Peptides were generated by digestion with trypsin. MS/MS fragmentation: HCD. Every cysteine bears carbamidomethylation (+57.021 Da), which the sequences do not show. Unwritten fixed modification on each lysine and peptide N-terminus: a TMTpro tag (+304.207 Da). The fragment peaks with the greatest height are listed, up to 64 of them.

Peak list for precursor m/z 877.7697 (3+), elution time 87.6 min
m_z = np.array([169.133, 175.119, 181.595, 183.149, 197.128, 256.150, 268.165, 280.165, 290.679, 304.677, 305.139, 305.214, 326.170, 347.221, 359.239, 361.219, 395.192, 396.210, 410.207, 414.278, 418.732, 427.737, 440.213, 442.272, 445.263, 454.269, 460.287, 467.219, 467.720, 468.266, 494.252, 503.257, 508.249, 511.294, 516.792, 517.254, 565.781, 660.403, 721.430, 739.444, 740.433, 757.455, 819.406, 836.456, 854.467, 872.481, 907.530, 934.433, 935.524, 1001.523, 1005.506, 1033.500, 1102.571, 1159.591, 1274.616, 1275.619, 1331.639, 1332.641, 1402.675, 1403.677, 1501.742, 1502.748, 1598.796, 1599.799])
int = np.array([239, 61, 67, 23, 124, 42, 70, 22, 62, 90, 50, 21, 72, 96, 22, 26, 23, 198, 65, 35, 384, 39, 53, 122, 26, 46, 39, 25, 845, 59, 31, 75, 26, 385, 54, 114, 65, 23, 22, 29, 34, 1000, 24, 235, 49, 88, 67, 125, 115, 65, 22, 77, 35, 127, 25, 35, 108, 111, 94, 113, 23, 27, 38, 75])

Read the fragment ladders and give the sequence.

For the precursor at m/z 877.7697 in charge state 3+, the neutral mass is 2630.287 Da.

y series from the C-terminal end, starting value H2O + H+ (19.018):
y1 175.119: +156.101 = R
y3 359.239: +184.120 = possibly A + L/I (order not shown)
y4 460.287: +101.048 = T
y6 660.403: +200.116 = possibly L/I + S, or T + V (order not shown)
y7 757.455: +97.052 = P
y8 872.481: +115.026 = D
y9 1001.523: +129.042 = E
y10 1102.571: +101.048 = T
y11 1159.591: +57.020 = G
y12 1274.616: +115.025 = D
y13 1331.639: +57.023 = G
y14 1402.675: +71.036 = A
y15 1501.742: +99.067 = V
y16 1598.796: +97.054 = P
Step from the last y ion to MH+: 1032.50 = a gap, not read here

Starting from a proton (1.007), the b series reads from the N-terminus:
b1 442.272: +441.265 = H with the terminal +304.21
b 819.406: +377.134 = a gap, not read here
b 934.433: +115.027 = D
b 1033.500: +99.067 = V

Sequence with mass gaps: H{377.134}DVPVAGDGTEDP{200.116}T{184.120}R.

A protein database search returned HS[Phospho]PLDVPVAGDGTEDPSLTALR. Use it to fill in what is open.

- S[Phospho]PL: calculated 377.135, observed 377.134
- SL: calculated 200.116, observed 200.116
- AL: calculated 184.121, observed 184.120
Whole peptide: calculated 2630.291 Da, measured 2630.287.

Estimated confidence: high, 99%
Identified fragments: 169.13 is internal VP-CO | 175.12 is y1 | 197.13 is internal VP | 256.15 is b2-H3PO4²⁺ | 268.17 is internal PVA | 304.68 is b3-H3PO4²⁺ | 305.14 is b2²⁺ | 305.21 is tag ion | 326.17 is internal PLD | 359.24 is y3 | 361.22 is b4-H3PO4²⁺ | 410.21 is b4²⁺ | 414.28 is a1 | 418.73 is b5-H3PO4²⁺ | 427.74 is y8-H2O²⁺ | 440.21 is internal PVAGD | 442.27 is b1 | 460.29 is y4 | 467.72 is b5²⁺ | 468.27 is b6-H3PO4²⁺ | 508.25 is b6-H2O²⁺ | 511.29 is b2-H3PO4 | 516.79 is b7-H3PO4²⁺ | 517.25 is b6²⁺ | 565.78 is b7²⁺ | 660.40 is y6 | 721.43 is b4-H3PO4 | 739.44 is y7-H2O | 740.43 is y7-NH3 | 757.46 is y7 | 819.41 is b4 | 836.46 is b5-H3PO4 | 854.47 is y8-H2O | 872.48 is y8 | 934.43 is b5 | 935.52 is b6-H3PO4 | 1001.52 is y9 | 1005.51 is a6 | 1033.50 is b6 | 1102.57 is y10 | 1159.59 is y11 | 1274.62 is y12 | 1275.62 is y12 13C | 1331.64 is y13 | 1332.64 is y13 13C | 1402.68 is y14 | 1403.68 is y14 13C | 1501.74 is y15 | 1502.75 is y15 13C | 1598.80 is y16